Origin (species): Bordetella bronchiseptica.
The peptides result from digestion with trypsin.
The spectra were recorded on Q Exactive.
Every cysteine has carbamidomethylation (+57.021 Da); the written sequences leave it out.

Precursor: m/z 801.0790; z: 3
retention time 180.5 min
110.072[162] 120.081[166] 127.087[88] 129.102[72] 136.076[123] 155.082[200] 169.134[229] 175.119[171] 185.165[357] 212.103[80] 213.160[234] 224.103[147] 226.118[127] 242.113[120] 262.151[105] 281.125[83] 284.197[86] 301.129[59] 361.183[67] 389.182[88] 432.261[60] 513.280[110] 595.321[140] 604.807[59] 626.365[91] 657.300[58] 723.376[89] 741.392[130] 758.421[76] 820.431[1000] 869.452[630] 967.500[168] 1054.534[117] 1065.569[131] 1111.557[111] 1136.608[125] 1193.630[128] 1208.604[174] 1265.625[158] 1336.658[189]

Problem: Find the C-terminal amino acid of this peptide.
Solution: Residue: arginine (R).

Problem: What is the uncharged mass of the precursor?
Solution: Using (m/z − 1.00728) × 3, the mass is 2400.215 Da.

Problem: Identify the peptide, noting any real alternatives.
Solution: VIYHLDQPVAGPGSFPQYAVSR, probability 99%

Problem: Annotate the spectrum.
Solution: {"Imm-H": 110.072, "Imm-F": 120.081, "internal GP-28": 127.087, "Imm-Y": 136.076, "internal GP": 155.082, "y1": 175.119, "a2": 185.165, "internal GPG": 212.103, "b2": 213.160, "internal PGS-18": 224.103, "internal QP": 226.118, "internal PGS": 242.113, "y2": 262.151, "internal YH": 301.129, "internal PQY": 389.182, "b4": 513.280, "y5": 595.321, "y11^2": 604.807, "b5": 626.365, "y6": 723.376, "b6": 741.392, "y7": 820.431, "b7": 869.452, "y8": 967.500, "y9": 1054.534, "b9": 1065.569, "y10": 1111.557, "b10": 1136.608, "b11": 1193.630, "y11": 1208.604, "y12": 1265.625, "y13": 1336.658}

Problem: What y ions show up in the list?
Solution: y1, y2, y5, y6, y7, y8, y9, y10, y11, y12 and y13.

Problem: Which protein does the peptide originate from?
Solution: asparagine synthase (glutamine-hydrolyzing) (asnB_3, A0ABR4RGB7), residues 331 to 352.

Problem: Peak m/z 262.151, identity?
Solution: m/z 262.151 = y2; the last 2 residues (SR), charge 1+.